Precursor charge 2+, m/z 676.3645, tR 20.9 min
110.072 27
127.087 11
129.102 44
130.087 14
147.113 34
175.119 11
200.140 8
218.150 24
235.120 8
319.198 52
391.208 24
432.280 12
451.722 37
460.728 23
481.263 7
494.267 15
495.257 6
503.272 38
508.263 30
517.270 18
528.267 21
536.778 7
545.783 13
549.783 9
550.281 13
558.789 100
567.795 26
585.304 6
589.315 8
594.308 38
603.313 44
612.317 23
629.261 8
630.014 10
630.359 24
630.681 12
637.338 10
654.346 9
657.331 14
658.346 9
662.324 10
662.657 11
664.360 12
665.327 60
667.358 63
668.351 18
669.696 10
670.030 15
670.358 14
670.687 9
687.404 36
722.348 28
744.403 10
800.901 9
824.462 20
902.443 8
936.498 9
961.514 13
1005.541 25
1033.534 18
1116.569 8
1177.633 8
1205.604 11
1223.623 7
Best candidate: FSRHHGPTITAK (confidence 99%)
PTMs: none
Monoisotopic mass: 1350.7157 Da
Error: -0.9 ppm
Cleavages seen: 8 of 11
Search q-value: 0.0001
Protein match: Protein AMBP (AMBP, P02760)
Position in protein: 138-149
Residues whose order the peaks leave open: F1-R3, P7-T8
What each peak is: 147.113 y1 | 218.150 y2 | 319.198 y3 | 432.280 y4 | 687.404 y7 | 824.462 y8 | 961.514 y9 | 481.263 y9^2 | 391.208 b3 | 528.267 b4 | 665.327 b5 | 722.348 b6 | 460.728 b8^2 | 1033.534 b9 | 517.270 b9^2 | 567.795 b10^2 | 603.313 b11^2 | 129.102 y1-18 | 130.087 y1-17 | 200.140 y2-18 | 902.443 b8-18 | 451.722 b8-18^2 | 508.263 b9-18^2 | 1116.569 b10-18 | 558.789 b10-18^2 | 594.308 b11-18^2 | 1005.541 a9 | 667.358 prec-18^2 | 110.072 immonium H

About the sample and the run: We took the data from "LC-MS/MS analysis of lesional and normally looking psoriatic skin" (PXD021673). Sample: Homo sapiens. The sample: material: healthy skin; clinical group: healthy volunteer. Digestion was done with trypsin. Which instrument and fragmentation? Q Exactive and HCD.